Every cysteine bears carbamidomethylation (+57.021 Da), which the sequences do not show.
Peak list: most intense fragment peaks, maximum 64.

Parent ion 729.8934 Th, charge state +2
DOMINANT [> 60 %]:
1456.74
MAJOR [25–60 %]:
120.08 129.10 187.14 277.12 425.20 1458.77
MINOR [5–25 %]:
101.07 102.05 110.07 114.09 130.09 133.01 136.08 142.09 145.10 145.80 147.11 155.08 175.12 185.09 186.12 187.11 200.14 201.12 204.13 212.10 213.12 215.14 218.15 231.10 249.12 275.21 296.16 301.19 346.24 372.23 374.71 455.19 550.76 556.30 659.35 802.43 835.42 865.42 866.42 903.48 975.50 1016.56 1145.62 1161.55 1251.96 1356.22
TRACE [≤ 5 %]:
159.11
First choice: KANELIASLENEK
ID confidence: 90%
Modified residues: none | Cleavages seen: 5 of 12 | Precursor neutral mass: 1457.772 Da | Order taken from the database: K1-A2, I6-E12
Peak identities:
102.05: E immonium
129.10: y1-H2O
130.09: y1-NH3
147.11: y1
200.14: b2
903.48: y8
1016.56: y9
1145.62: y10

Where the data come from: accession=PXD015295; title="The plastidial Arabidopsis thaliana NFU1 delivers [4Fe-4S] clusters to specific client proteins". The material is from Arabidopsis thaliana. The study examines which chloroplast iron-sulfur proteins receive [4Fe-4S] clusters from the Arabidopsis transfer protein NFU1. Conditions of this sample: material: seedlings; time: 14 days; extract: anti-GFP co-immunoprecipitate. Digestion protease: trypsin. The peptides were measured on Q Exactive. Peaks come from MaxQuant's processed lists, in which most multiply charged fragments are given as 1+.